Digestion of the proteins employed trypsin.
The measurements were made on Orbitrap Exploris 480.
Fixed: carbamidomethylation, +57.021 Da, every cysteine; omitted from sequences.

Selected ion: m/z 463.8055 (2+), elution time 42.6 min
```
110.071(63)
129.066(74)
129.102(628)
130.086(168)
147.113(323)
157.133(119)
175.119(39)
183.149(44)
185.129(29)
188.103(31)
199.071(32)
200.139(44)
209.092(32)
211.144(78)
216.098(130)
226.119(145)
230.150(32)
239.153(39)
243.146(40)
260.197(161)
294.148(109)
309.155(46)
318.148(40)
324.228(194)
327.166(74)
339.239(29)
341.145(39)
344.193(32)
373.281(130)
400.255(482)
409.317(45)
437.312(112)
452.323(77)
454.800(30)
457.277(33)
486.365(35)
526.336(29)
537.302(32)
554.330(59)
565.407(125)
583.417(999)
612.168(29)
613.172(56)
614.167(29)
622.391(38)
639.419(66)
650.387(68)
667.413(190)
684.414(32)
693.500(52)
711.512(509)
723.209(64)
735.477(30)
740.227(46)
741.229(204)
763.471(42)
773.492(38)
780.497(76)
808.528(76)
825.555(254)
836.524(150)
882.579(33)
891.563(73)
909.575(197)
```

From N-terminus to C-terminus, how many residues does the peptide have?
Number of residues: 8.

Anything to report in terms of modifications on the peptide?
No.

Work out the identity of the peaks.
y5 at 583.417; y1-H2O at 129.102; y6 at 711.512; y1 at 147.113; y7 at 825.555; internal-PIL at 324.228; b6 at 667.413; y1-NH3 at 130.086; y2 at 260.197; y3 at 373.281; b2 at 216.098; internal-PILL at 437.312; internal-PI at 211.144; internal-KPIL at 452.323; y7-NH3 at 808.528; b7 at 780.497; b3-NH3 at 327.166; b6-NH3 at 650.387; a6 at 639.419; b5 at 554.330; internal-PI-CO at 183.149; b7-NH3 at 763.471; internal-NK at 243.146; y4 at 486.365; b5-NH3 at 537.302; b2-NH3 at 199.071; b3 at 344.193; a2 at 188.103; p-H2O²⁺ at 454.800; internal-KPI at 339.239; a5 at 526.336

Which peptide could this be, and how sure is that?
TNKPILLK 99%

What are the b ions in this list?
b2, b3, b5, b6 and b7.